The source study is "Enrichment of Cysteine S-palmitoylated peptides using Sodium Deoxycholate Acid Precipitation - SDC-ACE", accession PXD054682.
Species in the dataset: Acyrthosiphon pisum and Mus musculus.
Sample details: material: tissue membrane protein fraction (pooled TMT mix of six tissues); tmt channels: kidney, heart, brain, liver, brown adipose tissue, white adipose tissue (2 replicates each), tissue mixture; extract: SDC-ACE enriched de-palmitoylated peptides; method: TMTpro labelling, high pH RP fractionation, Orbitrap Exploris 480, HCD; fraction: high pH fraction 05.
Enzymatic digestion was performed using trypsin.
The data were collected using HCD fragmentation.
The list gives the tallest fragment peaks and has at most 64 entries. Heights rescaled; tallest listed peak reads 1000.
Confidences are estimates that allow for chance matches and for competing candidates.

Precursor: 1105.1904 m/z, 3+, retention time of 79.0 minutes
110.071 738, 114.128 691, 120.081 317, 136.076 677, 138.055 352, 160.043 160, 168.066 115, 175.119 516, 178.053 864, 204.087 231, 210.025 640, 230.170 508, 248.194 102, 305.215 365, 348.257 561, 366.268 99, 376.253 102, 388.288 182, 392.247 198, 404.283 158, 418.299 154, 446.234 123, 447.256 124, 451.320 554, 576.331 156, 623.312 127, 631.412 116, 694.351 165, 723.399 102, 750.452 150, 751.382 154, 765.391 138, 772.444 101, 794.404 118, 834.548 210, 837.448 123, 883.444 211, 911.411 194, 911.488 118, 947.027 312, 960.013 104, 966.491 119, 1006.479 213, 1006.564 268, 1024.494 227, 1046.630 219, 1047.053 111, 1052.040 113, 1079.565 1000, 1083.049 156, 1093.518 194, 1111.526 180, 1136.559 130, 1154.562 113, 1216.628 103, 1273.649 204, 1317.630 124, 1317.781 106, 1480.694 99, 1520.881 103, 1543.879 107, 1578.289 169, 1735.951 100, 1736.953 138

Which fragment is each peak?
- 175.119: y1
- 883.444: y7
- 1079.565: y9
- 1216.628: y10
- 1273.649: y11
- 404.283: b1
- 576.331: b3
- 723.399: b4
- 837.448: b5
- 966.491: b6
- 1154.562: b8
- 1317.630: b9
- 1480.694: b10
- 1136.559: b8-H2O
- 110.071: imm(H)
- 120.081: imm(F)
- 136.076: imm(Y)
- 305.215: tag ion

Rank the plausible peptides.
[+304.2071]-VGDFNESTYYM[+15.9949]EGNLGHPVFQTQFGR
Est. probability: 99%
Apparently also in the isolation window: [+304.2071]-STEEC[+57.0215]LSYFGVSETTGLTPDQVK[+304.2071]R, 3+, precursor 1104.91. Ions: b4 751.382, y4 834.548, b5 911.411, b6 1024.494, y6 1046.630, b7 1111.526, y9 1317.781, y13 1735.951